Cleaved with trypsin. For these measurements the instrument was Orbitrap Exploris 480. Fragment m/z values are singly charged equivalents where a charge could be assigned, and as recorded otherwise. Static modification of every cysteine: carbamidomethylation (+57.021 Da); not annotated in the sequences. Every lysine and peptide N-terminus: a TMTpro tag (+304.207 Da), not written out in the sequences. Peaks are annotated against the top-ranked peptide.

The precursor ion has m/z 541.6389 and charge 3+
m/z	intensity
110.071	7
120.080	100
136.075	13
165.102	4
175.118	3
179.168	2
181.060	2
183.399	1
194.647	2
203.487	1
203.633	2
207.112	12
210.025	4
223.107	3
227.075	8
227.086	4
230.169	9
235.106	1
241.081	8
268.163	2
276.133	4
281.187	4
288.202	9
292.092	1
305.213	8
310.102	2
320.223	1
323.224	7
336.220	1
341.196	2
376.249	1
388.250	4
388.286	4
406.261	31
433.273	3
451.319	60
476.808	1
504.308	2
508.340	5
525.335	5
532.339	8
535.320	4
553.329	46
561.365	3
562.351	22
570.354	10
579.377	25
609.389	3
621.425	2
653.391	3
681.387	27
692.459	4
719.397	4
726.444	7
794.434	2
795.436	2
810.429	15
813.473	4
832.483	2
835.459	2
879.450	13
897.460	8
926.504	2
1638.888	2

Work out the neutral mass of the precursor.
1621.895 Da, the result of (m/z minus 1.00728) times 3.

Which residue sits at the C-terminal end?
Lysine [K].

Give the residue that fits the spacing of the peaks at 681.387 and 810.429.
A residue mass of 129.043, that of glutamate (E), matches the observed gap of 129.042.

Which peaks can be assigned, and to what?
[(451.319, "y1"), (579.377, "y2"), (726.444, "y3"), (813.473, "y4"), (406.261, "b1"), (553.329, "b2"), (681.387, "b3"), (810.429, "b4"), (897.460, "b5"), (561.365, "y2-H2O"), (562.351, "y2-NH3"), (535.320, "b2-H2O"), (879.450, "b5-H2O"), (525.335, "a2"), (653.391, "a3"), (207.112, "int(SF-CO)"), (235.106, "int(SF)"), (276.133, "int(FQ)"), (120.080, "immonium F"), (305.213, "tag ion")]

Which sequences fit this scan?
TFQESFQK - 99%

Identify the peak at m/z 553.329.
The peak at m/z 553.329 comes from b2, that is, the first 2 residues (TF), charge 1+.

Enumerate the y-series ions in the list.
y1, y2, y3 and y4.

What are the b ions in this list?
b1, b2, b3, b4 and b5.